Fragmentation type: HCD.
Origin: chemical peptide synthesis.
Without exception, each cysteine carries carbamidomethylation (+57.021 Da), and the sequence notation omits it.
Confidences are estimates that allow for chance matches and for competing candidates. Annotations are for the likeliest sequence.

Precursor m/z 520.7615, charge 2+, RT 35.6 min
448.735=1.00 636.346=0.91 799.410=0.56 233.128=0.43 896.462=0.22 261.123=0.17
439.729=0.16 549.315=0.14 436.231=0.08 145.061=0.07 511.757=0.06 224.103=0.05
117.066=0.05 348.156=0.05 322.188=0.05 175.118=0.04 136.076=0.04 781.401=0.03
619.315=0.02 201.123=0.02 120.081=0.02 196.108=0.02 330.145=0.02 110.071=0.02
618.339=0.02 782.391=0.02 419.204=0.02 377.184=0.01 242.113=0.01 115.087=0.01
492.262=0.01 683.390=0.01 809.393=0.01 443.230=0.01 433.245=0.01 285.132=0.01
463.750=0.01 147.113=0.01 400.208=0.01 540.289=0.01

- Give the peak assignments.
  - y1, 175.118
- y2, 322.188
- y3, 436.231
- y4, 549.315
- y5, 636.346
- y6, 799.410
- y6++, 400.208
- y7, 896.462
- y7++, 448.735
- b2, 145.061
- b3, 242.113
- y3-NH3, 419.204
- y5-H2O, 618.339
- y5-NH3, 619.315
- y6-H2O, 781.401
- y7-H2O++, 439.729
- b3-H2O, 224.103
- a2, 117.066
- precursor-H2O++, 511.757
- internal SL, 201.123
- internal PY-CO, 233.128
- internal PY, 261.123
- internal SPY-H2O, 330.145
- internal SPY, 348.156
- Imm-F, 120.081
- Imm-Y, 136.076

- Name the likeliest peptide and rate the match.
  GSPYSLNFR
Probability correct: 99%

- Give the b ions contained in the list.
  b2 and b3.

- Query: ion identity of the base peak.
  Peak m/z 448.735 -> y7++: the last 7 residues (PYSLNFR), charge 2+.

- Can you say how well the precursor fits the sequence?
  m/z (calc) = 520.7616; error = -0.2 ppm.

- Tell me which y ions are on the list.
  y1, y2, y3, y4, y5, y6 and y7.